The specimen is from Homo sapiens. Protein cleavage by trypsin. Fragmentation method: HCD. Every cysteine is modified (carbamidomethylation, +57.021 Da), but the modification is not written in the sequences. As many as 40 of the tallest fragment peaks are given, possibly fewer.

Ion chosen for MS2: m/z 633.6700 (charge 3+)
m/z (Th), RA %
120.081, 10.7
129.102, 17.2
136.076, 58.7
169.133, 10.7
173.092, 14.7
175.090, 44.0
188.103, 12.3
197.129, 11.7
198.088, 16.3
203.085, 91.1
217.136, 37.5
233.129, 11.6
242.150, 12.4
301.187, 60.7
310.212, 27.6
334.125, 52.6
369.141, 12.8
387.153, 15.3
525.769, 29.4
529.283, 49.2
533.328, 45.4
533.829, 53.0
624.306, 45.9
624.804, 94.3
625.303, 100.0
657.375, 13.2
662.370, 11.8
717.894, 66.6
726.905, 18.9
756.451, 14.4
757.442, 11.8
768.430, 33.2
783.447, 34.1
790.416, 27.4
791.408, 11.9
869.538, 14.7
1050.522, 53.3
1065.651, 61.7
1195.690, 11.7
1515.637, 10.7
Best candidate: MAMLQEEPVIVKPMPGK picked at isotope +1 (85%); alternatively MAMLQ[Deamidated]EEPVIVKPMPGK (5%)
Deamidation and a 13C precursor both add about 1 Da.
PTMs: none | Formula: C84H144N20O23S3 | Theoretical neutral mass: 1896.9875 Da | Share of listed intensity explained: 54% | Cleavages seen: 9 of 16 | Protein: Transport and Golgi organization protein 1 homolog (MIA3, Q5JRA6) | Protein positions: 1633-1649 | Organism: Homo sapiens | Stretches of unproven order: M1-A2, L4-Q5, P8-V9, P13-M14, P15-K17
Fragment assignments under the best match:
129.102 y1-H2O
169.133 internal PV-CO
175.090 a2
197.129 internal PV
203.085 b2
242.150 internal LQ
301.187 y3
310.212 internal PVI
334.125 b3
369.141 internal QEE-H2O
387.153 internal QEE
529.283 y5
533.328 y10^2
533.829 y10^2 13C
657.375 y6
662.370 y12^2
717.894 y13-NH3^2
756.451 y7
790.416 b14-H2O^2
869.538 y8
1065.651 y10